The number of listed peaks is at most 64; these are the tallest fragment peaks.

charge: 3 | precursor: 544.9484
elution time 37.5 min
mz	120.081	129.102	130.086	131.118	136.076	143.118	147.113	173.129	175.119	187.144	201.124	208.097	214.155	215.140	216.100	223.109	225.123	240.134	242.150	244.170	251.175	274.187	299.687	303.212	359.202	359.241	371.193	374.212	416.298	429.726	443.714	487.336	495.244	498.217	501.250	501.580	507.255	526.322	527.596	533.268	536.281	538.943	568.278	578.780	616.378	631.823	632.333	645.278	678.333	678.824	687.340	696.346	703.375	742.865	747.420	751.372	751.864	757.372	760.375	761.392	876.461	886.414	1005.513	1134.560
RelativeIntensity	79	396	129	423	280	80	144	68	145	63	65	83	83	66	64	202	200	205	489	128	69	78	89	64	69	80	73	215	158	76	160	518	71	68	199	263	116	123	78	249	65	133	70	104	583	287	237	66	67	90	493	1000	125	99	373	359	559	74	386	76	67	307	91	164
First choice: LQEKEEEMEALRK
Confidence in the match: 0.99
Modifications: none | Formula: C68H117N19O25S | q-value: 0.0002
Explained peaks:
y1-18	129.10
y1-17	130.09
y1	147.11
a2	214.16
b2-17	225.12
b2	242.15
y4(2+)	244.17
y5-18(2+)	299.69
y2	303.21
b3	371.19
y6(2+)	374.21
y3	416.30
y7-18(2+)	429.73
b7(2+)	443.71
y4	487.34
y12(3+)	507.26
precursor-18(3+)	538.94
y5	616.38
y10(2+)	631.82
y11-18(2+)	687.34
y11(2+)	696.35
y6	747.42
y12-18(2+)	751.37
y12-17(2+)	751.86
b6	757.37
y12(2+)	760.38
y7	876.46
b7	886.41
y8	1005.51

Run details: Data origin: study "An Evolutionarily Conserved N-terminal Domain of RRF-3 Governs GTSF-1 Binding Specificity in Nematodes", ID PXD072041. The study covers Caenorhabditis briggsae and Pristionchus pacificus. Sample conditions: material: whole animals (gravid adults); genotype: wild type; treatment: IgG control (rabbit IgG); time: adult; extract: immunoprecipitation. For digestion, trypsin was used. Note that the data were acquired on Q Exactive Plus with HCD fragmentation.